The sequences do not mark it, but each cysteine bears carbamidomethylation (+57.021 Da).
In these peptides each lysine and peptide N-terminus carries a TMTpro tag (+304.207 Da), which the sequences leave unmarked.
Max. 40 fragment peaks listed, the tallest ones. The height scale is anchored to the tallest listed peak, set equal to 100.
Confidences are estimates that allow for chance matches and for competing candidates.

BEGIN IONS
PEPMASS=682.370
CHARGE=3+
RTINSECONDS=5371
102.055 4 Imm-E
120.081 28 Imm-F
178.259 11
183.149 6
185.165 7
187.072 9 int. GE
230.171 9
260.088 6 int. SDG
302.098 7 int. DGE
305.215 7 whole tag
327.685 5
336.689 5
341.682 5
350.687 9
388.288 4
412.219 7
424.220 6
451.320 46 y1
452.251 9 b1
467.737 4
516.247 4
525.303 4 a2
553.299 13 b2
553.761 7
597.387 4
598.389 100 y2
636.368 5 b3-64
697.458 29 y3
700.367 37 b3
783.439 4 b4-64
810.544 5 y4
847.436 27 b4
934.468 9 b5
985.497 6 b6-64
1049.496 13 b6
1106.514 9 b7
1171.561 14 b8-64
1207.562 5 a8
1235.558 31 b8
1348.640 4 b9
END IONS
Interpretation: M[Oxidation]TFFSDGELVFK (very strong)
Elemental formula: C83[13C]14H147N15[15N]4O26S
Theoretical neutral mass: 2044.0836 Da
Matched intensity: 82%
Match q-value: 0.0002
From protein: Sarcalumenin (Srl, Q7TQ48)
Residues: 357-368
Species: Mus musculus
Measured neutral mass: 2044.088 Da

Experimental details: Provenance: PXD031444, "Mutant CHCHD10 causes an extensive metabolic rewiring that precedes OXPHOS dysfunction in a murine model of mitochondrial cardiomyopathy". Material from Mus musculus was analysed. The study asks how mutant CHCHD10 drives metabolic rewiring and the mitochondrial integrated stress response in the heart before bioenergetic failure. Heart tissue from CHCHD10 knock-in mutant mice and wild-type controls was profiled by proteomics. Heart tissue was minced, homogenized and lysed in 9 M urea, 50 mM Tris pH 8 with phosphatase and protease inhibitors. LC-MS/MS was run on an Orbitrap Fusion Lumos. The sample: material: heart. Proteins were digested with trypsin. These are HCD spectra acquired on Orbitrap Fusion Lumos.